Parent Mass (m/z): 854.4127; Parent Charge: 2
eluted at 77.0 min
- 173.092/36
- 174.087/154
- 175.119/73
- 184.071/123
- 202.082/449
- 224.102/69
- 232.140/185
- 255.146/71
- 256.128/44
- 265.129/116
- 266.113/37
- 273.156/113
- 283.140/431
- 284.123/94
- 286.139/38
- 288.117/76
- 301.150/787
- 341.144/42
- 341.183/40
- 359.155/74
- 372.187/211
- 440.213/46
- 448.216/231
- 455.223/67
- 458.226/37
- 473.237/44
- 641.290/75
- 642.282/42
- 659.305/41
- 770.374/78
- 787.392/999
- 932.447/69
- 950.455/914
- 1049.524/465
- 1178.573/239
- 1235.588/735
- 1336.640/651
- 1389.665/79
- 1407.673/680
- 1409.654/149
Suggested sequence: NSVATGEVYPLESEGR 0.99
Chemical formula: C72H114N20O28 | Calculated monoisotopic mass: 1706.8111 Da | Mass error: -0.2 ppm | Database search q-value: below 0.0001 | Neutral mass: 1706.811 Da | Residues whose order the peaks leave open: N1-S2, P10-E12, S13-E14
Annotated peaks:
ion	m/z
y1	175.119
y2	232.140
y4	448.216
y7	787.392
y8	950.455
y9	1049.524
y10	1178.573
y11	1235.588
y12	1336.640
y13	1407.673
b2	202.082
b3	301.150
b4	372.187
b5	473.237
b7	659.305
y7-NH3	770.374
y8-H2O	932.447
y13-H2O	1389.665
b2-H2O	184.071
b3-H2O	283.140
b3-NH3	284.123
b5-H2O	455.223
b7-H2O	641.290
a2	174.087
a3	273.156
internal AT	173.092
internal GEV	286.139
internal TGE	288.117
internal ATGE	359.155

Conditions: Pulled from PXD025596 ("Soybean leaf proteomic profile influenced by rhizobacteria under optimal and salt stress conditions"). Sample: Glycine max. Sample details: material: leaf; setting: growth chamber, vermiculite; time: 28 days after planting. Digestion was done with trypsin. Instrument: Q Exactive HF.